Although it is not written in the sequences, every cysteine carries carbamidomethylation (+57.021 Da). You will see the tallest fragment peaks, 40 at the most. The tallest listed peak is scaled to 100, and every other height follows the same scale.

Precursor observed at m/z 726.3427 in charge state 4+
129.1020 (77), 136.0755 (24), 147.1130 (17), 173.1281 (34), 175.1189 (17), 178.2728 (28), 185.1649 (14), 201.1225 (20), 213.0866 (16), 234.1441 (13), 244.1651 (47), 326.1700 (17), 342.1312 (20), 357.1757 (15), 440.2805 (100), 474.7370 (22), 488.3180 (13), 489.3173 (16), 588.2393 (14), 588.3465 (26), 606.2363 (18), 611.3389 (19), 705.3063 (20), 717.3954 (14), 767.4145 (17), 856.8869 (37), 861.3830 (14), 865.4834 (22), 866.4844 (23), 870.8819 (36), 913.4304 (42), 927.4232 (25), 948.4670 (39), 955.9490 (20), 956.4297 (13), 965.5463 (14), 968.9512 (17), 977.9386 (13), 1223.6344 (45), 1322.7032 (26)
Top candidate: EIGPDGRVTGEADVEFATHEDAVAAMSK
Chance of being right: 55%
Neutral mass: 2901.342 Da
Explained peaks:
ion	m/z
y1-H2O	129.1020
y1	147.1130
y2	234.1441

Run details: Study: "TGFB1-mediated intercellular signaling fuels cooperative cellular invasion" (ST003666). The sample material stems from Homo sapiens. The study asks how leader and follower cell subpopulations, isolated from a collectively invading cancer cell population by image-guided selection (SaGA), communicate during cooperative invasion. Conditioned media from the two subpopulations were compared by label-free proteomics to define differences in their secreted proteins. The sample: material: conditioned medium; strain: follower subpopulation. enzyme=trypsin. The spectra come from Thermo Orbitrap Fusion Lumos Tribrid, and fragmentation was by HCD.